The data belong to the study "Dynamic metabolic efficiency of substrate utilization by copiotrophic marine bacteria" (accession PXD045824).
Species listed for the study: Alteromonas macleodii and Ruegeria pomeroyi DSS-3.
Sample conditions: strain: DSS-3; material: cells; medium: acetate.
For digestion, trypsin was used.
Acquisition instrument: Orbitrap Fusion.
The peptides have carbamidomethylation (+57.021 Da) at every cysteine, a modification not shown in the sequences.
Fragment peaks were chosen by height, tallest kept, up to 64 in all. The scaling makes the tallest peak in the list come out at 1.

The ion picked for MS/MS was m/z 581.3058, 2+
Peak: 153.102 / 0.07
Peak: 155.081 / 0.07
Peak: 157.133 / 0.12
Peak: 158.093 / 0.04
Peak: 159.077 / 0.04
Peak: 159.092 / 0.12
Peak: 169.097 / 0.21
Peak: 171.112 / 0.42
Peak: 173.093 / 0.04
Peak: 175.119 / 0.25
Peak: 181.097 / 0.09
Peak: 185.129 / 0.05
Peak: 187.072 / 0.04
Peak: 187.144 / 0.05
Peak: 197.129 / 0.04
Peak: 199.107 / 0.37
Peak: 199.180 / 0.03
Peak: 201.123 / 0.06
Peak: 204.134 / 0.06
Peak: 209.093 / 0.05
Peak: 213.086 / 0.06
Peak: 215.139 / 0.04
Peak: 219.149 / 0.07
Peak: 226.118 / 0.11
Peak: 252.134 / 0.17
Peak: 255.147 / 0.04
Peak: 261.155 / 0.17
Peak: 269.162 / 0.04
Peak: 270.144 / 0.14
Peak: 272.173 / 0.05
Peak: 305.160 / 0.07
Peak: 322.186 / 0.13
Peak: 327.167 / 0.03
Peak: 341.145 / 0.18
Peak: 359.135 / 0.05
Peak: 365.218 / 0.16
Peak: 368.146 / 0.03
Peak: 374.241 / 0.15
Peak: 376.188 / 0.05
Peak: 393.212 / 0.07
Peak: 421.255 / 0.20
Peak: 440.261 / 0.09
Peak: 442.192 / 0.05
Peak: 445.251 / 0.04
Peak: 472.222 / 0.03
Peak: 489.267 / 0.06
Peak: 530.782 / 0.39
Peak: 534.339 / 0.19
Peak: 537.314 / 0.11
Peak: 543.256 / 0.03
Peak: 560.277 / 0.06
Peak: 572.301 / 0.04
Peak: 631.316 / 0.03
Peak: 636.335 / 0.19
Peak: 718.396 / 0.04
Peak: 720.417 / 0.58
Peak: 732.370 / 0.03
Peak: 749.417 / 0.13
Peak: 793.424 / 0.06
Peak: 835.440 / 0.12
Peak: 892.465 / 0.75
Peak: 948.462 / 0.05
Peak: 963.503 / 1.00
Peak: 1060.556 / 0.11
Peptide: TPAGDWLVFR, confident, 99%
Chemical formula: C55H80N14O14; Monoisotopic mass: 1160.5978 Da; Precursor error: -0.7 ppm; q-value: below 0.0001; Species: Ruegeria pomeroyi
What each peak is: [(963.503, "y8"), (892.465, "y7"), (720.417, "y5"), (171.112, "a2"), (530.782, "y9 2+"), (199.107, "b2"), (175.119, "y1"), (169.097, "PA internal"), (421.255, "y3"), (534.339, "y4"), (341.145, "PAGD internal"), (252.134, "b3-H2O"), (270.144, "b3"), (322.186, "y2"), (835.440, "y6"), (159.092, "immonium W"), (1060.556, "y9"), (226.118, "PAG internal"), (181.097, "b2-H2O"), (305.160, "y2-NH3"), (442.192, "b5"), (359.135, "GDW internal"), (158.093, "y1-NH3"), (572.301, "precursor-H2O 2+"), (472.222, "GDWL internal"), (327.167, "b4")]